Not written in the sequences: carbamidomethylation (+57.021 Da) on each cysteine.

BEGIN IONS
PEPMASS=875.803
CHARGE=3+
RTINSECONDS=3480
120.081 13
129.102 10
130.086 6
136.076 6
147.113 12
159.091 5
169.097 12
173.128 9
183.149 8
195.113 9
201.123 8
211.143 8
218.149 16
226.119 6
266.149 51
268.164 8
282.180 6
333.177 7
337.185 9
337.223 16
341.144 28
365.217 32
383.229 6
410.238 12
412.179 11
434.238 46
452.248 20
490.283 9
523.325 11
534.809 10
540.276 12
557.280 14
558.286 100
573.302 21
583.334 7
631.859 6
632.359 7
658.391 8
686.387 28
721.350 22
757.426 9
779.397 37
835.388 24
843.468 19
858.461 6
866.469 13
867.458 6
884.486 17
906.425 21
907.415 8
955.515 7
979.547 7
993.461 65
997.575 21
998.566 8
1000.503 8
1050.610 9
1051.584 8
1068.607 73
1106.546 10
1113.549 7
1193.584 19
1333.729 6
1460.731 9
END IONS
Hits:
1. LPIAQYPTIAPPAVSISANYPGADAK | almost certain
Monoisotopic mass: 2624.3850 Da
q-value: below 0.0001
Neutral mass: 2624.387 Da
Stretches of unproven order: L1-P2, I3-Q5, P7-T8, P12-V14, P21-A23
Assigned peaks: {"558.286": "y(6)", "1068.607": "b(10)", "993.461": "y(10)", "266.149": "internal APP", "779.397": "y(16)++", "365.217": "internal PPAV", "686.387": "b(6)", "341.144": "internal PGAD", "835.388": "y(8)", "721.350": "y(7)", "997.575": "b(9)", "573.302": "internal PIAQY", "906.425": "y(9)", "452.248": "internal PPAVS", "1193.584": "y(12)", "884.486": "b(8)", "218.149": "y(2)", "866.469": "b(8)-H2O", "540.276": "y(6)-H2O", "169.097": "internal AP", "147.113": "y(1)", "410.238": "internal PIAQ", "412.179": "internal PGADA", "523.325": "b(5)", "1106.546": "y(11)", "129.102": "y(1)-H2O", "337.185": "internal APPA", "195.113": "internal PP", "1460.731": "y(15)", "268.164": "internal PAV", "211.143": "b(2)", "201.123": "y(2)-NH3", "658.391": "a(6)", "1051.584": "b(10)-NH3", "183.149": "a(2)", "333.177": "y(3)", "136.076": "Y immonium", "383.229": "internal PTIA", "130.086": "y(1)-NH3", "867.458": "b(8)-NH3", "226.119": "internal PGA", "282.180": "internal PIA"}

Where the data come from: Digestion was done with trypsin. The fragmentation method was HCD, and the measurements were made on Q Exactive.